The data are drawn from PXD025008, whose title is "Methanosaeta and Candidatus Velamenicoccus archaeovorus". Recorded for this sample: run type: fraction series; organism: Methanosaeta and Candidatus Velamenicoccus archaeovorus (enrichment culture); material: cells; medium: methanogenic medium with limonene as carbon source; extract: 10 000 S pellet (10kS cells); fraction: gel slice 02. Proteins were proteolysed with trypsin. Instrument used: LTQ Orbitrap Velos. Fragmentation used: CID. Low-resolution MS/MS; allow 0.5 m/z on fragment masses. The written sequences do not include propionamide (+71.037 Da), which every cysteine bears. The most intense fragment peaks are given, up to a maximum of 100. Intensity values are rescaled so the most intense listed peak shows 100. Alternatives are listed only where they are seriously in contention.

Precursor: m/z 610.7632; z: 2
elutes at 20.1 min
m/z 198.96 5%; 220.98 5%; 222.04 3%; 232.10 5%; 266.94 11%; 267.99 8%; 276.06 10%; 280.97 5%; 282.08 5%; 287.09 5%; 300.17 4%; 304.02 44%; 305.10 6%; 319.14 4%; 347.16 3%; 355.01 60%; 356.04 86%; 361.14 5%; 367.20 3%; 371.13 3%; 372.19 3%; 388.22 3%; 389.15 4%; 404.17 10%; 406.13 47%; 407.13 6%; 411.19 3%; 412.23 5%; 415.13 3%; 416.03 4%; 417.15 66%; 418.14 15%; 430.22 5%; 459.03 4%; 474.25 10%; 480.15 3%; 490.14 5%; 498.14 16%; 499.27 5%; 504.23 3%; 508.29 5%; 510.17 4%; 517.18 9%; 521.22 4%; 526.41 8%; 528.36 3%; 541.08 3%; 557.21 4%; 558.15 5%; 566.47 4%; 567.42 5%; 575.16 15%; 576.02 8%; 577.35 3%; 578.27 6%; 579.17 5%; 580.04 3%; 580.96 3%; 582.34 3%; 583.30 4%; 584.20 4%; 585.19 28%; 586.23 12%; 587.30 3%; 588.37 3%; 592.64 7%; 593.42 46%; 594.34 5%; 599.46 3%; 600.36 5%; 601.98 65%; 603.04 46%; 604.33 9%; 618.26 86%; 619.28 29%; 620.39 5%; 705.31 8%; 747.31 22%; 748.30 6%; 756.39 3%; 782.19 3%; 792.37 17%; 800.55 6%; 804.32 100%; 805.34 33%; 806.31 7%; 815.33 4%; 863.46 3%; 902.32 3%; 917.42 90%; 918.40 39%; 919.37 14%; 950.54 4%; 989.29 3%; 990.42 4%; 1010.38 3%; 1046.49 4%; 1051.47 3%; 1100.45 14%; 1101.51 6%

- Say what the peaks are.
  232.10: y2
319.14: y3
406.13: y4
521.22: y5
618.26: y6
747.31: y7
804.32: y8
917.42: y9
304.02: b2
417.15: b3
474.25: b4
815.33: b7
902.32: b8
989.29: b9
388.22: y4-H2O
585.19: b5-H2O
276.06: a2
601.98: prec-H2O++
407.13: y4 isotope
418.14: b3 isotope
586.23: b5-H2O isotope
619.28: y6 isotope
748.30: y7 isotope
805.34: y8 isotope
918.40: y9 isotope

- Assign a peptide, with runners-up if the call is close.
  CELGEPDSSGR
Reliability: secure

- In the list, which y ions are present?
  y2, y3, y4, y5, y6, y7, y8 and y9.

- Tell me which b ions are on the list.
  b2, b3, b4, b7, b8 and b9.